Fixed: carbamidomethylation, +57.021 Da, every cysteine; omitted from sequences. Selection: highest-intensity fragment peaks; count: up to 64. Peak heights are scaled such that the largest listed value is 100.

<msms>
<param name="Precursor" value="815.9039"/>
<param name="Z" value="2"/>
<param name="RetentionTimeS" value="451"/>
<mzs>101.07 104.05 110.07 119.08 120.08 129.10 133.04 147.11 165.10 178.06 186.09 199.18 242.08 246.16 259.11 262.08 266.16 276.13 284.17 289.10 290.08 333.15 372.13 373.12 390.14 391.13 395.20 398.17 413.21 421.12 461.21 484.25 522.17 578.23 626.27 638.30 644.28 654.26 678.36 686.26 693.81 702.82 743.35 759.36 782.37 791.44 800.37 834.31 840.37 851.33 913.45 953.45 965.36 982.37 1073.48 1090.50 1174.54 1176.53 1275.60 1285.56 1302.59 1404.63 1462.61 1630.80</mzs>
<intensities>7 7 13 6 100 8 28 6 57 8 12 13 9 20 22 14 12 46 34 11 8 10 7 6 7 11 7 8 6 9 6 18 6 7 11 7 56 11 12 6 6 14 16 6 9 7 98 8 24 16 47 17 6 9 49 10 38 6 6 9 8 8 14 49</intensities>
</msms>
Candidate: LIEGGAHIYVCGDAR
Match confidence: confident
Elemental formula: C70H111N21O22S; Matched intensity: 26%; Bonds covered: 8 of 14; Observed mass: 1629.793 Da; Stretches of unproven order: G4-A6, Y9-V10, C11-D13, A14-R15
Fragment matches: y2 at 246.16 | y5 at 578.23 | y7 at 840.37 | y8 at 953.45 | y9 at 1090.50 | y12 at 1275.60 | y12²⁺ at 638.30 | y13 at 1404.63 | y13²⁺ at 702.82 | y14²⁺ at 759.36 | b7 at 678.36 | b8 at 791.44 | y9-NH3 at 1073.48 | y13-H2O²⁺ at 693.81 | a2 at 199.18 | prec at 1630.80 | imm. H at 110.07 | imm. C(cam) at 133.04

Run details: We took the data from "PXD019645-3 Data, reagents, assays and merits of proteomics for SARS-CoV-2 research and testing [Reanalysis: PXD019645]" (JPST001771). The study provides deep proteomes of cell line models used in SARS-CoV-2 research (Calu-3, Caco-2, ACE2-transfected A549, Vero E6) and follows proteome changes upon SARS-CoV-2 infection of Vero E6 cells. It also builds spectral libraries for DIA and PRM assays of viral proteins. The sample: material: cells. Protease for the digest: trypsin. The spectra were recorded on Orbitrap Fusion Lumos.